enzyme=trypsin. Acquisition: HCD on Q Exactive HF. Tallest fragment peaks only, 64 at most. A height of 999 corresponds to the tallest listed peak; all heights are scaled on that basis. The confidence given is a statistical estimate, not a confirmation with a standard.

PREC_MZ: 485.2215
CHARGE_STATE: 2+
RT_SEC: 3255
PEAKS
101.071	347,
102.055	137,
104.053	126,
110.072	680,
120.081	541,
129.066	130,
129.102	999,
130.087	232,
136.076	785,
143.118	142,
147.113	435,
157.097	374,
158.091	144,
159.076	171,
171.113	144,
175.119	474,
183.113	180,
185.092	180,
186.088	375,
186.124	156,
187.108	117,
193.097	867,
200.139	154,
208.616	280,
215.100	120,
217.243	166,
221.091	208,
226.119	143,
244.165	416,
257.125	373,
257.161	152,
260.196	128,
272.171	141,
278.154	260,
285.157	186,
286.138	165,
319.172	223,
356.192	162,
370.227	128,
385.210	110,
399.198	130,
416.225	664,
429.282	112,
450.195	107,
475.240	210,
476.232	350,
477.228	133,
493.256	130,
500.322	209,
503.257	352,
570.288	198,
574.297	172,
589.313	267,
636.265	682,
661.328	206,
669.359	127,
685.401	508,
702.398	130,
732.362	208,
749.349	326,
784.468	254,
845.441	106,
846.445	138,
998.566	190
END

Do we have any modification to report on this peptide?
Negative.

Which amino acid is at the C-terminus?
K = lysine.

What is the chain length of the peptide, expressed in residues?
Peptide length = 9 residues.

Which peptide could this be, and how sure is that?
GYIGEGDMK, 0.99

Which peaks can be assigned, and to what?
immonium E 102.055, immonium M 104.053, y1-H2O 129.102, y1-NH3 130.087, immonium Y 136.076, y1 147.113, a2 193.097, b2 221.091, y2 278.154, y4 450.195, y6 636.265, y7 749.349
Probably co-isolated: QVQHILASASPSGR/3 at m/z 484.26, with y1 175.119, y3 319.172, b3 356.192, y4 416.225, y5 503.257, y6 574.297, y7 661.328, y8 732.362, y9 845.441